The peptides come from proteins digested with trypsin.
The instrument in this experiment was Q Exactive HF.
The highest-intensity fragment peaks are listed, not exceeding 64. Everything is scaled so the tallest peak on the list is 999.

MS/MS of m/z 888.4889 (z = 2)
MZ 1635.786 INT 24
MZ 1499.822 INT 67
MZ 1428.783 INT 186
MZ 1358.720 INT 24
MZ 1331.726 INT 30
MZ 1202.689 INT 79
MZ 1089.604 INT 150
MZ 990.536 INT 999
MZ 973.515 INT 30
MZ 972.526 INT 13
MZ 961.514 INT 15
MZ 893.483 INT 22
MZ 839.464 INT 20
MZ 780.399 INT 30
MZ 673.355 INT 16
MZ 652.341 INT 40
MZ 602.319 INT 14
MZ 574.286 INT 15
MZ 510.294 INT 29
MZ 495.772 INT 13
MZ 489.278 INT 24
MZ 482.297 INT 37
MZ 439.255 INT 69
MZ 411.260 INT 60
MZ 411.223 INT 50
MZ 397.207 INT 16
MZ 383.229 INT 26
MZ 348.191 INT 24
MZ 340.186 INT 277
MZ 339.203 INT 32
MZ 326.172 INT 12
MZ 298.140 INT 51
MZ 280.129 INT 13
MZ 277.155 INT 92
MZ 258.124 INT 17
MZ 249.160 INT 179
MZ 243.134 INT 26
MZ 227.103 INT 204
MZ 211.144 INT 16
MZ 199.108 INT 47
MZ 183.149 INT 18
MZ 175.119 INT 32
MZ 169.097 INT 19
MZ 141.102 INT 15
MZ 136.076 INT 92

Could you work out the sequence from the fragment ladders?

The precursor has m/z 888.4889 and charge 2+, which gives a neutral mass of 1774.963 Da.

Here is the y series, read from the C-terminus and starting from water plus a proton (19.018):
y1 175.119: +156.101 = R
y 489.278: +314.159 = a gap that could be K + W
y 652.341: +163.063 = Y
y 780.399: +128.058 = Q
y 893.483: +113.084 = L/I
y 990.536: +97.053 = P
y 1089.604: +99.068 = V
y 1202.689: +113.085 = L/I
y 1331.726: +129.037 = E
y 1428.783: +97.057 = P
y 1499.822: +71.039 = A
MH+ exceeds the last y ion by 276.15, corresponding to a gap that could be L/I + Y

b series read N-terminus first; origin at a proton (1.007):
b2 277.155: +276.148 = a gap that could be L/I + Y
b3 348.191: +71.036 = A
b5 574.286: +226.095 = a gap that could be E + P

Sequence with mass gaps: (276.148 Da)APELVPLQY(314.159 Da)R. Read L as L or I.

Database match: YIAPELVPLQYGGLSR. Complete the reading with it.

276.148: YI, 276.147 by calculation
314.159: GGLS, 314.159 by calculation
Its calculated mass is 1774.962 Da, and the precursor gives 1774.963.

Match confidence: 99%
Annotated peaks: imm Y = 136.076; AP-CO internal = 141.102; AP internal = 169.097; y1 = 175.119; PL-CO internal = 183.149; PE-CO internal = 199.108; PL internal = 211.144; PE internal = 227.103; EL internal = 243.134; a2 = 249.160; b2 = 277.155; APE-H2O internal = 280.129; APE internal = 298.140; PLQ internal = 339.203; PEL internal = 340.186; b3 = 348.191; IAPE internal = 411.223; PELV internal = 439.255; y5 = 489.278; y9^2+ = 495.772; b5 = 574.286; y6 = 652.341; y7 = 780.399; y8 = 893.483; y9-H2O = 972.526; y9-NH3 = 973.515; y9 = 990.536; y10 = 1089.604; y11 = 1202.689; y12 = 1331.726; y13 = 1428.783; y14 = 1499.822